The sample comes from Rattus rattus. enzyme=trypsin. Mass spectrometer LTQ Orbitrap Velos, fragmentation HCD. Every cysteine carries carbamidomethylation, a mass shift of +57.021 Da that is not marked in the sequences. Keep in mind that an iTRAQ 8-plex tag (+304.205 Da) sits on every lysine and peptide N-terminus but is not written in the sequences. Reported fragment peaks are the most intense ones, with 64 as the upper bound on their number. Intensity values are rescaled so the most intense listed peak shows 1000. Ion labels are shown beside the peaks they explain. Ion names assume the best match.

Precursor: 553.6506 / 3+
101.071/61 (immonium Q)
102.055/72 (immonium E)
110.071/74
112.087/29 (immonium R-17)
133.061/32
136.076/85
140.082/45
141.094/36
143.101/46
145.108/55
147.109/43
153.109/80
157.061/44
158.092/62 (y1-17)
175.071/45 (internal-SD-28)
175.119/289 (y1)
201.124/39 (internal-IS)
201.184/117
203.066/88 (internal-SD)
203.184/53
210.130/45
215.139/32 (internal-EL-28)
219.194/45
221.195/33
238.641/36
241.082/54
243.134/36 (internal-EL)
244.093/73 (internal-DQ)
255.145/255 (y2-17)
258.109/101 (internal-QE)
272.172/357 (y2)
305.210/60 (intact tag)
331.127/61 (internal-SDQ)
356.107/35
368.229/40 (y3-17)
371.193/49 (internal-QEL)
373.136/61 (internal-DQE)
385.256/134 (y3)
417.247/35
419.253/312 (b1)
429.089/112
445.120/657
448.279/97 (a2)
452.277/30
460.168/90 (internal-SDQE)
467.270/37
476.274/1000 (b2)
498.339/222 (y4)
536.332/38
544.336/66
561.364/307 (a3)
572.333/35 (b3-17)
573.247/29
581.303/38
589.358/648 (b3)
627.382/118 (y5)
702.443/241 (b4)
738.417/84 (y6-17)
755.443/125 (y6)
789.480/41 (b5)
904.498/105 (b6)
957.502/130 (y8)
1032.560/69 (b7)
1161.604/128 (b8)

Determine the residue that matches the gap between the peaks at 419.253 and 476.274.
Spacing 57.021 -> glycine (G), residue mass 57.021.

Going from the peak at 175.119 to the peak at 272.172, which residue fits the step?
The peaks are 97.053 apart, matching proline (P) with residue mass 97.053.

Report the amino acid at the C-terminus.
Arginine, i.e. R.

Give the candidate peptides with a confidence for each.
NGLISDQELLPR [almost certain, 99%]

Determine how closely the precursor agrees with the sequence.
Compared with the calculated m/z (553.6508), the error amounts to -0.4 ppm.